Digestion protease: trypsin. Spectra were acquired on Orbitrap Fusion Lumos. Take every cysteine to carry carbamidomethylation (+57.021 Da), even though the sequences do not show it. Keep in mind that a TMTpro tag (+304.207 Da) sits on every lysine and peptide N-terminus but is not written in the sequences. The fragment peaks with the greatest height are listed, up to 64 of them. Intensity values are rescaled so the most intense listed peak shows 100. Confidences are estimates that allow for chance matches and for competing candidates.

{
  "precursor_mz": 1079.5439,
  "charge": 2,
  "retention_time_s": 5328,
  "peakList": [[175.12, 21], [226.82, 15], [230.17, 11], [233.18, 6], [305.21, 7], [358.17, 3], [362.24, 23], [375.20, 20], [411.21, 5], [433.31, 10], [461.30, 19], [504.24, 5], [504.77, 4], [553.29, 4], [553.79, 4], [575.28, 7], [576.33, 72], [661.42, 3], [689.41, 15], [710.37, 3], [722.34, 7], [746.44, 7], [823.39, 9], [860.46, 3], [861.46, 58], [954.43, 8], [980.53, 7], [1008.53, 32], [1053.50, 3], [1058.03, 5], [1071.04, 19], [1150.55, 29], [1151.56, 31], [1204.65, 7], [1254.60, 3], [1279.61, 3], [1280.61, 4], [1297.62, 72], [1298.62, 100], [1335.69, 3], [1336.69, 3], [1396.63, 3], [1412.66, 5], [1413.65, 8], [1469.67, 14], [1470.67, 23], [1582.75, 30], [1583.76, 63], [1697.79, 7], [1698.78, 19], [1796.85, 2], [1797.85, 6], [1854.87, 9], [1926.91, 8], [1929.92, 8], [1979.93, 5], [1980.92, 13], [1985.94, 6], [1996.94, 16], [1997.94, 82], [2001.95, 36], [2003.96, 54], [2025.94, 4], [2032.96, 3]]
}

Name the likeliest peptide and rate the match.
GVDLGDFPVMTFAEAER 0.99

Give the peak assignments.
m/z 175.12: y1
m/z 305.21: cleaved tag
m/z 358.17: y3-NH3
m/z 362.24: b1
m/z 375.20: y3
m/z 433.31: a2
m/z 461.30: b2
m/z 504.24: y4
m/z 575.28: y5
m/z 576.33: b3
m/z 661.42: a4
m/z 689.41: b4
m/z 722.34: y6
m/z 746.44: b5
m/z 823.39: y7
m/z 861.46: b6
m/z 954.43: y8
m/z 980.53: a7
m/z 1008.53: b7
m/z 1053.50: y9
m/z 1071.04: parent-NH3++
m/z 1150.55: y10
m/z 1151.56: y10 isotope
m/z 1204.65: b9
m/z 1279.61: y11-H2O
m/z 1280.61: y11-NH3
m/z 1297.62: y11
m/z 1298.62: y11 isotope
m/z 1335.69: b10
m/z 1336.69: b10 isotope
m/z 1412.66: y12
m/z 1413.65: y12 isotope
m/z 1469.67: y13
m/z 1470.67: y13 isotope
m/z 1582.75: y14
m/z 1697.79: y15
m/z 1796.85: y16

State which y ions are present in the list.
y1, y3, y4, y5, y6, y7, y8, y9, y10, y11, y12, y13, y14, y15 and y16.